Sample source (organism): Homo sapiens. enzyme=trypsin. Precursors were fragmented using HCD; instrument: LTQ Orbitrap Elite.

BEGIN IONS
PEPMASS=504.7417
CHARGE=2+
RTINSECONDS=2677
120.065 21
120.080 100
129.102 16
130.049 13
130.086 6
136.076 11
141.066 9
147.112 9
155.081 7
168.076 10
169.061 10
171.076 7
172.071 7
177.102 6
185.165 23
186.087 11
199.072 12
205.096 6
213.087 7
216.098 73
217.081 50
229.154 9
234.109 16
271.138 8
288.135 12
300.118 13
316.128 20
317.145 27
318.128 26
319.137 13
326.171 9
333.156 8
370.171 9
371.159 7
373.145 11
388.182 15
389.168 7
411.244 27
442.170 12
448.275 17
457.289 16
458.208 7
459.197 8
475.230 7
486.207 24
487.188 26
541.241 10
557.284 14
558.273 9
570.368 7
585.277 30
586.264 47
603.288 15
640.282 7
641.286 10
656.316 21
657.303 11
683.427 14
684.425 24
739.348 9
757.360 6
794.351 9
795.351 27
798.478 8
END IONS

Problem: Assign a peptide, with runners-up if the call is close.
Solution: QGFGNVATNT, very high, 99%

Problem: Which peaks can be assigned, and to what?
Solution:
  120.065 y1
  234.109 y2
  186.087 b2
  333.156 b3
  603.288 b6
  216.098 y2-H2O
  217.081 y2-NH3
  317.145 y3-H2O
  318.128 y3-NH3
  388.182 y4-H2O
  389.168 y4-NH3
  168.076 b2-H2O
  169.061 b2-NH3
  316.128 b3-NH3
  486.207 b5-H2O
  487.188 b5-NH3
  585.277 b6-H2O
  586.264 b6-NH3
  656.316 b7-H2O
  657.303 b7-NH3
  757.360 b8-H2O
  172.071 internal-GN
  177.102 internal-GF-CO
  205.096 internal-GF
  271.138 internal-GNV
  319.137 internal-FGN
  120.080 immonium F

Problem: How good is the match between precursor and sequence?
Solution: m/z (calc) = 504.7409; error = +1.6 ppm.

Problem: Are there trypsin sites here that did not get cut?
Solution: No.

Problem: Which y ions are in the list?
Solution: y1 and y2.